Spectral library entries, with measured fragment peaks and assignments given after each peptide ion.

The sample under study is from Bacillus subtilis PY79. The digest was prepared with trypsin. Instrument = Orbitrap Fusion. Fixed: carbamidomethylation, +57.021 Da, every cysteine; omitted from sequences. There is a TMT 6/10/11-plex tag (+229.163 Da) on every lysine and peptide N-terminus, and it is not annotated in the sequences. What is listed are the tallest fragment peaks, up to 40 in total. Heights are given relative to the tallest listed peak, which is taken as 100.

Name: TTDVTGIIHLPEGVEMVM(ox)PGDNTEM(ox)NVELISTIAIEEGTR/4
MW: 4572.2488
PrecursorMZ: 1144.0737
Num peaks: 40
110.071 45 imm H
223.155 7
230.170 12 tag ion
259.267 24
284.124 7 int(PEG)
333.188 9 y3
355.198 7
383.193 7 int(PEGV)
462.232 9 y4
512.236 10 int(PEGVE)
547.294 18 b3
591.275 7 y5
643.277 6 int(PEGVEM)
646.363 10 b4
747.411 8 b5
775.397 14 y7
786.420 14 b6-H2O
804.432 62 b6
888.477 9 y8
889.520 15 a7
917.517 89 b7
987.536 7
989.529 10 y9
1030.600 100 b8
1076.560 43 y10
1112.083 24
1139.668 9 a9
1167.660 68 b9
1189.645 21 y11
1280.745 32 b10
1302.730 19 y12
1431.772 29 y13
1563.860 7 b13
1662.929 7 b14
1791.974 24 b15
1892.036 10
1923.011 15 b16
1946.086 8
2022.081 10 b17
2220.151 11
Confidence in the match: very likely

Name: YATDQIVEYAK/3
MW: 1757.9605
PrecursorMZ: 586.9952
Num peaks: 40
136.076 9 imm Y
175.119 6
226.119 4
230.171 21 tag ion
259.269 74
376.277 38 y1
393.235 5 b1
429.267 5
447.315 29 y2
464.272 10 b2
489.362 11
547.310 6 b3-H2O
558.311 13
565.320 10 b3
602.446 7
603.416 18
610.379 27 y3
662.339 6 b4-H2O
680.348 46 b4
686.370 18
697.375 11
718.443 8
721.411 6 y4-H2O
739.422 25 y4
780.412 11 a5
799.454 9
800.547 14
801.449 13
808.407 79 b5
838.490 11 y5
893.496 6 a6
921.491 22 b6
960.570 6
1156.609 7
1442.764 7
1444.760 7
1529.853 6
1583.866 15
1600.888 58
1759.018 100
Confidence in the match: near certain

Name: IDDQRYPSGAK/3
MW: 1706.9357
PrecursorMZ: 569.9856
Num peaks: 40
136.076 4 imm Y
176.160 4
230.171 31 tag ion
259.269 100
301.208 8
329.240 8
376.277 11 y1
400.277 5
442.324 12
447.314 7 y2
458.283 6 b2
501.325 4
504.336 4 y3
529.320 9
542.388 5
573.310 18 b3
591.368 6 y4
610.378 7
688.421 14 y5
692.384 7
739.421 7
763.421 5
775.914 3
838.489 5
840.443 5 b5-NH3
851.485 4 y6
857.470 4 b5
909.525 5
960.495 4
963.540 4
977.513 7
980.558 41
1135.645 27 y8
1138.690 81
1250.672 4 y9
1350.689 4
1391.690 5
1393.687 6
1532.796 6
1549.817 21
Confidence in the match: near certain

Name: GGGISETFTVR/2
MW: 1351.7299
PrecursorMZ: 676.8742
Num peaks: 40
110.071 3
120.081 13 imm F
175.119 12 y1
176.160 3
178.232 3
188.160 4
230.170 26 tag ion
248.181 5
259.269 100
376.277 9
401.236 4 b3
433.298 11
447.314 4
449.793 5
486.325 4 a4
514.319 9 b4
546.383 6
601.353 6 b5
623.353 6 y5
654.862 4
662.375 3
663.380 5
702.400 3 a6
730.396 15 b6
733.411 9
776.472 4
803.450 3 a7
805.451 5
813.433 5 b7-H2O
831.444 12 b7
920.526 4
950.518 3 a8
978.512 4 b8
1061.549 4 b9-H2O
1066.557 5 y10
1079.559 4 b9
1123.578 6
1150.586 5
1177.595 10
1194.610 41
Confidence in the match: near certain

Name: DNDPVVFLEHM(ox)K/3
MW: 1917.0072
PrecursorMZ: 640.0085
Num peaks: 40
110.072 18 imm H
120.081 24 imm F
136.076 78
159.092 26
175.119 14
230.171 30 tag ion
259.267 69
301.245 17
329.240 38
376.195 14
376.277 25 y1
442.324 41
459.315 51 y2-CH4SO
511.346 28
523.313 10 y2
529.357 83
574.269 100 b3
596.281 42
596.374 58 y3-CH4SO
671.322 45 b4
683.313 66
687.441 25
697.426 24
707.405 14
715.436 45
725.416 22 y4-CH4SO
742.396 19 a5
770.391 83 b5
794.344 12
812.355 15
838.500 12 y5-CH4SO
841.464 10 a6
869.459 62 b6
878.502 24
926.398 18
985.569 11 y6-CH4SO
993.526 34
1016.526 27 b7
1024.402 12
1041.427 18
Confidence in the match: near certain

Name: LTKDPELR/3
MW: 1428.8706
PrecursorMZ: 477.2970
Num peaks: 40
133.086 5
158.093 3 y1-NH3
175.120 16 y1
176.160 3
188.160 3
227.103 5 int(PE)
230.171 24 tag ion
248.182 5
259.267 100
271.177 5 y2-NH3
288.204 33 y2
315.261 5 a1
324.883 3
343.256 6 b1
376.277 5
444.304 3 b2
449.351 10
497.274 5 y4-NH3
514.300 64 y4
574.343 5 int(TKD)
644.436 3
687.425 4
758.459 31
801.563 7 b3
844.605 11
916.593 84 b4
956.560 4
984.555 5
1013.642 3 b5
1096.606 3
1113.628 8
1114.691 18 a6
1115.623 10
1142.686 23 b6
1200.717 3
1207.707 3
1254.734 4
1271.752 19
1365.838 4
1429.882 11 precursor
Confidence in the match: near certain